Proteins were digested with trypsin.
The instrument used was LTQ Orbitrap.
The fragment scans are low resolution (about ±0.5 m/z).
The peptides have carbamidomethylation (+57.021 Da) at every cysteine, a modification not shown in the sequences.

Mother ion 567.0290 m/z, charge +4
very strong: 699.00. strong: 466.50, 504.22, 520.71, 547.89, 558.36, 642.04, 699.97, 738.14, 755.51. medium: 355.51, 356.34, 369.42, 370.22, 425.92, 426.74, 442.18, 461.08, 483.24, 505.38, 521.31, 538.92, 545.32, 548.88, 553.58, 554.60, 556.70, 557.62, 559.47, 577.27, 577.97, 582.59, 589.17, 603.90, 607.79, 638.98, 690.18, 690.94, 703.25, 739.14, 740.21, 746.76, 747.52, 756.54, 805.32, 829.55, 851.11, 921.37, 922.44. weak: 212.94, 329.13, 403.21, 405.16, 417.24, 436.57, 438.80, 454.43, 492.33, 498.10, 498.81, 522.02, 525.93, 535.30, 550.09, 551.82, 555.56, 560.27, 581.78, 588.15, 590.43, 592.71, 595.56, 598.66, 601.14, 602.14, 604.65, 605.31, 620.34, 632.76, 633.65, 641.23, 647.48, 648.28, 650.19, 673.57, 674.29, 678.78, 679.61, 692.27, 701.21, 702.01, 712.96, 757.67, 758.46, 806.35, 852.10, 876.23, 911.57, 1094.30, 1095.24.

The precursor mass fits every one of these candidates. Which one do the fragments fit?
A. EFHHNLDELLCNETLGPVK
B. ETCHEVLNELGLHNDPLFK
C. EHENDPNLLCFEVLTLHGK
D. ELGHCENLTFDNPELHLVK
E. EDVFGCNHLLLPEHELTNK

Select B (ETCHEVLNELGLHNDPLFK). Matched b and y ions by option: 4 for A, 17 for B, 6 for C, 7 for D and 9 for E.

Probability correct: 0.99
Assigned peaks:
* 504.22 = y4
* 520.71 = y9^2
* 577.27 = y10^2 +L
* 699.00 = y12^2 +NE
* 466.50 = y12^3
* 755.51 = y13^2 +L
* 738.14 = b6-H2O
* 547.89 = b9-H2O^2
* 642.04 = y11^2 or b11^2
* 921.37 = b16-NH3^2 or b16-H2O^2
* 505.38 = y4 iso1
* 739.14 = b6-H2O iso1